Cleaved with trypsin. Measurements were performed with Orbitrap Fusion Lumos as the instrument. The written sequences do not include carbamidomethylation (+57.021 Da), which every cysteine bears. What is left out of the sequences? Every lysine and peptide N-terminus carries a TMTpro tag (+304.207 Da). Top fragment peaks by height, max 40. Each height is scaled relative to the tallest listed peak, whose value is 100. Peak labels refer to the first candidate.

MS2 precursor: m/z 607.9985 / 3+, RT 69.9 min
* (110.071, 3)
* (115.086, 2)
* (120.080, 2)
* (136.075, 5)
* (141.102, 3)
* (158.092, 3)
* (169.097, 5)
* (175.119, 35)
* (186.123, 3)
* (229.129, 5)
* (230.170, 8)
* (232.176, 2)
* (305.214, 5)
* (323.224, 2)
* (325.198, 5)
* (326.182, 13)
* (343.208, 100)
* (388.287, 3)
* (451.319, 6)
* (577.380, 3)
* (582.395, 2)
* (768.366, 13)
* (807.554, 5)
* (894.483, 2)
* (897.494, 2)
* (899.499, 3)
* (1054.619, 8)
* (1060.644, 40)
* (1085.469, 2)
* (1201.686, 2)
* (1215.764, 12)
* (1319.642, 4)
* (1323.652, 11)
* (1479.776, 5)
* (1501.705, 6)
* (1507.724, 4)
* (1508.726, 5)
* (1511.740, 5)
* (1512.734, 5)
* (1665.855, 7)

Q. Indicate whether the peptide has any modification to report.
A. None.

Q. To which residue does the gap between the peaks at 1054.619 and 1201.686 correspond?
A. Delta = 147.067; match: phenylalanine (F) (residue mass 147.068).

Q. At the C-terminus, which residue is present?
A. Arginine [R].

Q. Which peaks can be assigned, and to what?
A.
175.119: y(1)
343.208: y(3)
768.366: y(6)
1085.469: y(9)
1054.619: b(4)
1201.686: b(5)
1479.776: b(7)
158.092: y(1)-NH3
229.129: y(2)-NH3
325.198: y(3)-H2O
326.182: y(3)-NH3
141.102: int. PA-CO
169.097: int. PA
120.080: immonium F
136.075: immonium Y
305.214: whole tag

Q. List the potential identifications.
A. KAMDFYDPAR - 99%

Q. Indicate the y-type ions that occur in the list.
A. y1, y3, y6 and y9.

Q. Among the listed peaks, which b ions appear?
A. b4, b5 and b7.